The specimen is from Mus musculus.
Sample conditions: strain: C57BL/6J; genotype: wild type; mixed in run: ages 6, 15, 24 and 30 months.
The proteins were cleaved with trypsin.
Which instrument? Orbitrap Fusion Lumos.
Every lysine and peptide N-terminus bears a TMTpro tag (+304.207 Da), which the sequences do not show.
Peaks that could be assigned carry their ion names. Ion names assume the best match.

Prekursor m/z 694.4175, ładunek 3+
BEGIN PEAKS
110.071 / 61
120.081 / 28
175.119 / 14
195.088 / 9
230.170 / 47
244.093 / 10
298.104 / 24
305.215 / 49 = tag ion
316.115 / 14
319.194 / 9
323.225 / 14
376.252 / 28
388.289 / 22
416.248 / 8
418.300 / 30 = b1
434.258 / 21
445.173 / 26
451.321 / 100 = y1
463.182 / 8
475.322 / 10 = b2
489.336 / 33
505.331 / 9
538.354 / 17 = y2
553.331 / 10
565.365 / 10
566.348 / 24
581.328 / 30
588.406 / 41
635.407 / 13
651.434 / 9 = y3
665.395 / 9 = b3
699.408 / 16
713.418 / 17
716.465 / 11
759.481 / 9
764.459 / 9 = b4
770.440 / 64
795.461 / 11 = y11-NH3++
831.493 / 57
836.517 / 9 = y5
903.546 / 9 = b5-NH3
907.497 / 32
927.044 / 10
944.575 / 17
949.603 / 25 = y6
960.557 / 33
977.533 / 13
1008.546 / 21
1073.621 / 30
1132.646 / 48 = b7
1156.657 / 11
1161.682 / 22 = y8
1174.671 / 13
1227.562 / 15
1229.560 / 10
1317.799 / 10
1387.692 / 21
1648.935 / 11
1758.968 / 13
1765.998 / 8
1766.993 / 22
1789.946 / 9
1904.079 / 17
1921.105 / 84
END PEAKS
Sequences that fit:
  LGW(+3.99)VRPDLGQLSK 90%
Modifications: oxidation to kynurenine on W3
Formula: C82[13C]14H159N21[15N]4O25
Error: +0.8 ppm
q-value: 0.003
Protein's organism: Mus musculus
Order taken from the database: P6-D7, G9-Q10